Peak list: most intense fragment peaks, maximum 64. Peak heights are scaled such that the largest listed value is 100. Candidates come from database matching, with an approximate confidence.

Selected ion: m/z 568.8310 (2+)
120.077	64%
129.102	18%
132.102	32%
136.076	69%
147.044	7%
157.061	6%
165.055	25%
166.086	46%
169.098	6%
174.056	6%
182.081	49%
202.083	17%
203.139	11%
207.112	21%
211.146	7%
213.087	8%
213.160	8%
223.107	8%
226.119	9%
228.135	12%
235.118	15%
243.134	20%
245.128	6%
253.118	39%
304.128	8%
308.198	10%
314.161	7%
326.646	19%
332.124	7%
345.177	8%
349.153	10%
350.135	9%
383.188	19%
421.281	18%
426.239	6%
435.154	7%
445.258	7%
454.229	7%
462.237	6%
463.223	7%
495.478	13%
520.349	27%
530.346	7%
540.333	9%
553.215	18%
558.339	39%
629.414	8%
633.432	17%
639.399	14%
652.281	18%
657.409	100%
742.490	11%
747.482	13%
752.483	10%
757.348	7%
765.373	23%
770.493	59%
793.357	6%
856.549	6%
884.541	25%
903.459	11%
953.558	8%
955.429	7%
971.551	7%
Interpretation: HPPLLVLNSF
Posterior probability: 99%
Formula: C55H85N13O13 | Calculated monoisotopic mass: 1135.6390 Da | Bonds covered: 7 of 9 | Neutral mass: 1135.647 Da | Order taken from the database: H1-P2, P3-L4
Fragment ions: b6 = 657.409 | b7 = 770.493 | y1 = 166.086 | y2 = 253.118 | b5 = 558.339 | int PPLLV = 520.349 | b8 = 884.541 | int PPLL = 421.281 | int PPLLVL = 633.432 | b2 = 235.118 | b6-H2O = 639.399 | b7-H2O = 752.483 | int PPL = 308.198 | y3-H2O = 349.153 | b5-H2O = 540.333 | y3-NH3 = 350.135 | b9-H2O = 953.558 | a6 = 629.414 | a5 = 530.346 | y4-NH3 = 463.223 | b3-H2O = 314.161 | b4 = 445.258 | y4-H2O = 462.237

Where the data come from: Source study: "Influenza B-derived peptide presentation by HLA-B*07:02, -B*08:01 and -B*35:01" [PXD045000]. In terms of species, the sample is from Homo sapiens. The sample: strain: C1R.B*35:01; material: B-lymphoblastoid cells; genotype: transfected with HLA-B*35:01; treatment: uninfected; extract: HLA class I peptides immunopurified with W6/32 antibody; fraction: pool 7. The peptides were measured without protease digestion. Acquired on Q Exactive.